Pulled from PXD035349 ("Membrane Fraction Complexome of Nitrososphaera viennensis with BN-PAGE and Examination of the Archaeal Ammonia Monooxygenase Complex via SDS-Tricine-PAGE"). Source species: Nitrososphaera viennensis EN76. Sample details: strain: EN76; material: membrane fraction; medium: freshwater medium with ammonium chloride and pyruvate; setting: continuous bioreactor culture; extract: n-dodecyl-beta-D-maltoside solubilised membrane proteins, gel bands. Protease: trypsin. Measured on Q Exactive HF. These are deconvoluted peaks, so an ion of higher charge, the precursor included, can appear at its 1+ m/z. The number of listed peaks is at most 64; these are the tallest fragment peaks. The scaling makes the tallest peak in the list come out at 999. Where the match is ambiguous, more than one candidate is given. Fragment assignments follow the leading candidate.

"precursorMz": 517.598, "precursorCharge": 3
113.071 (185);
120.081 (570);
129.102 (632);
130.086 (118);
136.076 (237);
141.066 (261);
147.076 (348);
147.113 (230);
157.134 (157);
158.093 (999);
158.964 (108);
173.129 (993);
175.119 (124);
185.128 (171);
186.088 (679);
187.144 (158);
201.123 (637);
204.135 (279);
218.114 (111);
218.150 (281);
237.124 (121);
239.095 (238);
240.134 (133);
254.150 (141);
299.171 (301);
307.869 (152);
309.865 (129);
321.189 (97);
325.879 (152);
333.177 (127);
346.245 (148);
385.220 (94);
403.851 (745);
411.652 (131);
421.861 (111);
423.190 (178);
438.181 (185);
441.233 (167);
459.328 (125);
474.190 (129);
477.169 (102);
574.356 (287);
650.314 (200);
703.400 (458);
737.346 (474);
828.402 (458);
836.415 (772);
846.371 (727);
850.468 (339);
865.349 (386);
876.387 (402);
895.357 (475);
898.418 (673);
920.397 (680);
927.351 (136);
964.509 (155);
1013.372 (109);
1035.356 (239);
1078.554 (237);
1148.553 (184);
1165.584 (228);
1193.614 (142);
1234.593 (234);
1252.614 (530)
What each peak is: 158.093 [a2+]; 186.088 [b2+]; 201.123 [y2-NH3+]; 129.102 [y1-H2O+]; 120.081 [immonium F]; 1252.614 [y11+]; 703.400 [y6+]; 850.468 [y7+]; 299.171 [b3+]; 574.356 [y5+]; 218.150 [y2+]; 1078.554 [y9+]; 147.113 [y1+]; 1165.584 [y10+]; 1148.553 [y10-NH3+]; 964.509 [y8+]; 346.245 [y3+]; 459.328 [y4+]; 130.086 [y1-NH3+]
ID: NAISSNNFEDLKAK, probability 99%
Mods: none | Calculated monoisotopic mass: 1549.7736 Da | Matched intensity: 37% | Protein match: Chaperone protein DnaK (dnaK, A0A060HMF2) | Protein's organism: Nitrososphaera viennensis | Observed mass: 1549.772 Da | Residues the ladder does not order: N1-A2